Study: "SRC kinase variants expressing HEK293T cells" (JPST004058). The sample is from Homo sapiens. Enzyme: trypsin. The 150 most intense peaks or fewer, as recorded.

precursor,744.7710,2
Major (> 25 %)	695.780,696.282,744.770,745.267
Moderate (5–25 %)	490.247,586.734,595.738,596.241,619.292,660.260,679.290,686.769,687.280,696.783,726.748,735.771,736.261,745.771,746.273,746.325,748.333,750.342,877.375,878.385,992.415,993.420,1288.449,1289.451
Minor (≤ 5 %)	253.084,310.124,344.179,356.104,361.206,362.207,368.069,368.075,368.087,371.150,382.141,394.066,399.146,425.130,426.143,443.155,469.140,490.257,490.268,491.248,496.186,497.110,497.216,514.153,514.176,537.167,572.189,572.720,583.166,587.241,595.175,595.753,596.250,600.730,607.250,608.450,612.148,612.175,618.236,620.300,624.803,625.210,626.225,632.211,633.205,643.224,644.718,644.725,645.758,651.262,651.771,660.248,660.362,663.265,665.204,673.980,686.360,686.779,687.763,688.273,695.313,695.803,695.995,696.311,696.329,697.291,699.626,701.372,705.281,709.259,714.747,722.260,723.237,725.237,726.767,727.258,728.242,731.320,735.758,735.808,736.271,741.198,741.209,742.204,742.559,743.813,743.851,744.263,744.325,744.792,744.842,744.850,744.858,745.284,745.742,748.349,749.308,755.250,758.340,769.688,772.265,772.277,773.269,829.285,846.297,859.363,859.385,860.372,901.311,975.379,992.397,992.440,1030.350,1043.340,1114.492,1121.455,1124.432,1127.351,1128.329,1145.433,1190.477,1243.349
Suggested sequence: AES[+79.9663]EDEEEEDVK
Reliability: 99%
Alternative assignments: none in contention
Modified residues: phosphorylation on S3; Mass error: +5.8 ppm; Explained intensity: 54%; Taxon: Homo sapiens
Annotation: 361.206 is y3 | 490.247 is y4 | 619.292 is y5 | 748.333 is y6 | 877.375 is y7 | 992.397 is y8 | 1121.455 is y9 | 1288.449 is y10 | 644.725 is y10++ | 709.259 is y11++ | 368.087 is b3 | 612.148 is b5 | 741.198 is b6 | 1128.329 is b9 | 1243.349 is b10 | 344.179 is y3-NH3 | 731.320 is y6-NH3 | 859.363 is y7-H2O | 975.379 is y8-NH3 | 1190.477 is y10-H3PO4 | 595.738 is y10-H3PO4++ | 660.260 is y11-H3PO4++ | 399.146 is b4-H3PO4 | 514.176 is b5-H3PO4 | 643.224 is b6-H3PO4 | 772.265 is b7-H3PO4 | 901.311 is b8-H3PO4 | 1030.350 is b9-H3PO4 | 695.780 is parent-H3PO4++ | 735.758 is parent-H2O++ | 736.261 is parent-NH3++ | 744.770 is parent++ | 362.207 is y3 13C | 491.248 is y4 13C | 596.241 is y10-H3PO4++ 13C | 620.300 is y5 13C | 696.282 is parent-H3PO4++ 13C | 696.783 is parent-H3PO4++ 13C2 | 697.291 is parent-H3PO4++ 13C3 | 860.372 is y7-H2O 13C | 878.385 is y7 13C | 1289.451 is y10 13C